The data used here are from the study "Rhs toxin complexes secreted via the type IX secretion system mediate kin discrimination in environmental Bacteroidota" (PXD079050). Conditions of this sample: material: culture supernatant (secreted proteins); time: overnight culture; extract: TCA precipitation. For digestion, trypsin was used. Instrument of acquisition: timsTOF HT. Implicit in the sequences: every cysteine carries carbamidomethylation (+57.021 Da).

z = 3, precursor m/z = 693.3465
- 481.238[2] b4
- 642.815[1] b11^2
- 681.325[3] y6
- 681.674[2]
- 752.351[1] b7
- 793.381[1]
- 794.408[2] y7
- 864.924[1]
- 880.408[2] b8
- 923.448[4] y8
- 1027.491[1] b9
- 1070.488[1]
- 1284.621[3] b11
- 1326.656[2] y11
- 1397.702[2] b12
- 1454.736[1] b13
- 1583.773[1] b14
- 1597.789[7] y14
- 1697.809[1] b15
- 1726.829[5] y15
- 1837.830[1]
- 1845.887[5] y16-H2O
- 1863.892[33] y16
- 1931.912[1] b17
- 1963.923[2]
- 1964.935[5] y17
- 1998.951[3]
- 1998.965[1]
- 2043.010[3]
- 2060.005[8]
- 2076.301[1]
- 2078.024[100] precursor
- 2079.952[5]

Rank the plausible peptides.
LTHEGVDQFKELGENFSK (confident)

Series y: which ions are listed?
y6, y7, y8, y11, y14, y15, y16 and y17.

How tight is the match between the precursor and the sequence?
Calculated m/z 693.3445 implies an error of +2.9 ppm.